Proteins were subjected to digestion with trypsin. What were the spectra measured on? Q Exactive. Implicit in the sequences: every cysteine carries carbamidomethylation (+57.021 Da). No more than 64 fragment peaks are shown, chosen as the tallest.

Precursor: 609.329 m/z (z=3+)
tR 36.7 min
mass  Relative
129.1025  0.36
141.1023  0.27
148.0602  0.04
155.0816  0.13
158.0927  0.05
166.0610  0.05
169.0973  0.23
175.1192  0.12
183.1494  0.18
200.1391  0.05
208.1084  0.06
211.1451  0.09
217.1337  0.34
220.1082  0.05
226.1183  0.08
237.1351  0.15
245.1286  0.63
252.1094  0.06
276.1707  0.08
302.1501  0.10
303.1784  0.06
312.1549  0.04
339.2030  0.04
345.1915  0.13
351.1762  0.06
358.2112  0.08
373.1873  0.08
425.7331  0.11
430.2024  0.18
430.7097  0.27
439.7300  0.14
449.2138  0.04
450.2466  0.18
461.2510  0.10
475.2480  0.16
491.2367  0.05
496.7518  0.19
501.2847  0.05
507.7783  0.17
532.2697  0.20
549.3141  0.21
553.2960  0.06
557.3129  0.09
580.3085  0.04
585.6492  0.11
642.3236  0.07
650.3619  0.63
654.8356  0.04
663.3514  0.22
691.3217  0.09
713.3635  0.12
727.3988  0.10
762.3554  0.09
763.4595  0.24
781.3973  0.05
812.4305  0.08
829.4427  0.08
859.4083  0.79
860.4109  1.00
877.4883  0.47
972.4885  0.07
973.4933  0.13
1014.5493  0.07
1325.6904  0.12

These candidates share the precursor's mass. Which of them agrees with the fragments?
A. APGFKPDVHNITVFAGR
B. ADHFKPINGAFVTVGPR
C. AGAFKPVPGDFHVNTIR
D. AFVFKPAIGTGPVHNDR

The answer is A. Tally of matched b and y ions: 21 for A, 1 for B, 1 for C and 1 for D.

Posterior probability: 99%
Interpreted peaks: a_2 141.1023, internal-PG 155.0816, y_1-17 158.0927, b_2 169.0973, y_1 175.1192, b_3-18 208.1084, b_3 226.1183, internal-VH 237.1351, internal-HN 252.1094, internal-FK 276.1707, internal-PGF 302.1501, y_3 303.1784, internal-PDV 312.1549, a_4 345.1915, internal-VHN 351.1762, b_4 373.1873, internal-PDVH 449.2138, y_4 450.2466, b_9^2 475.2480, b_5 501.2847, y_9^2 507.7783, b_10^2 532.2697, y_5 549.3141, y_15^3 553.2960, y_10^2 557.3129, y_16^3 585.6492, internal-PGFKPD 642.3236, y_6 650.3619, y_12-17^2 654.8356, y_12^2 663.3514, b_7 713.3635, y_13^2 727.3988, b_8 812.4305, y_15^2 829.4427, y_8 877.4883, y_9 1014.5493, y_12 1325.6904
Looks chimeric with: FPIPAAEMNAR, charge 2, m/z 608.81; its peaks: b_2 245.1286, b_3 358.2112, y_4 491.2367, y_6 691.3217, y_7 762.3554, y_8 859.4083, y_9 972.4885